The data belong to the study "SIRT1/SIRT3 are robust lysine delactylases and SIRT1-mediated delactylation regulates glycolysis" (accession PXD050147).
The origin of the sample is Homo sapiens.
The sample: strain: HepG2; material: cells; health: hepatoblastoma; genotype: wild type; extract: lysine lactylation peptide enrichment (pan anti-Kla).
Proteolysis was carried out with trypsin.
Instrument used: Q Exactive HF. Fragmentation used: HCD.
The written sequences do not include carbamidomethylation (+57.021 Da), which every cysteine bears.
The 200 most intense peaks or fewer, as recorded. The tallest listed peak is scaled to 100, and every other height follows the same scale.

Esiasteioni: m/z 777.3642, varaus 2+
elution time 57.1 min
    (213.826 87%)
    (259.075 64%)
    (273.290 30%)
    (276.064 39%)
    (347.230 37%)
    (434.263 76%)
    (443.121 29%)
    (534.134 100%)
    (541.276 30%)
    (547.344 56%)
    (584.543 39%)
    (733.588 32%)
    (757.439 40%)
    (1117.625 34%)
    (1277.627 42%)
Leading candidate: EM[+15.9949]CDVEQVLSK[+72.0211]K
Reliability: 35%
Alternative assignments: EM[+15.9949]CDVEQVLSKK[+72.0211] (5%); anything else (60%)
Positional isomers that this scan does not fully resolve.
Measured neutral mass: 1552.714 Da
Assigned peaks under the best match:
ion	m/z
b(4)-H2O+	534.134
y(3)+	434.263
b(2)-H2O+	259.075
y(4)+	547.344
y(10)+	1277.627
y(6)-NH3+	757.439
int(CD)	276.064
y(2)+	347.230
y(9)+	1117.625